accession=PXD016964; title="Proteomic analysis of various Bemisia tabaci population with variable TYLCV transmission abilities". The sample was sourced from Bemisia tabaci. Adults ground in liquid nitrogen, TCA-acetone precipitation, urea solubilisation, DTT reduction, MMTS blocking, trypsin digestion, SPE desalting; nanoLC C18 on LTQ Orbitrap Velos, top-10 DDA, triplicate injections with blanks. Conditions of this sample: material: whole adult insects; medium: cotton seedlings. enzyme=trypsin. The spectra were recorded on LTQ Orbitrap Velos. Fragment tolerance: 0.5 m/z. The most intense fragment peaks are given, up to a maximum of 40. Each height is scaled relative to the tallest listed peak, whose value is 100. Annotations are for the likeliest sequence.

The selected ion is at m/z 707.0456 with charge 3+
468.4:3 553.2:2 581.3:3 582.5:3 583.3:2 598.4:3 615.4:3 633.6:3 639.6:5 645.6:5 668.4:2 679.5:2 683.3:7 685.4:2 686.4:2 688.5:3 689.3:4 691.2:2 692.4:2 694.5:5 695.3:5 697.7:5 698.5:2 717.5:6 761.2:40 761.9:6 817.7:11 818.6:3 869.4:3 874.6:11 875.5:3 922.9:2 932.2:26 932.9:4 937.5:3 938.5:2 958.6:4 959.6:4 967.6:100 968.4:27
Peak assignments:
717.5: y12^2+
761.2: y13^2+ +S
817.7: y14^2+ +I
874.6: y15^2+ +N
932.2: y16^2+ +D
967.6: y17^2+ +A
598.4: b6
685.4: b7 +S
581.3: b6-NH3
Top hit: ALADNISGVILFHESLYQK with an M+1 precursor, probability 0.90
PTMs: none | Monoisotopic mass: 2117.1157 Da | Intensity explained: 62% | Residues the ladder does not order: A1-L2, G8-K19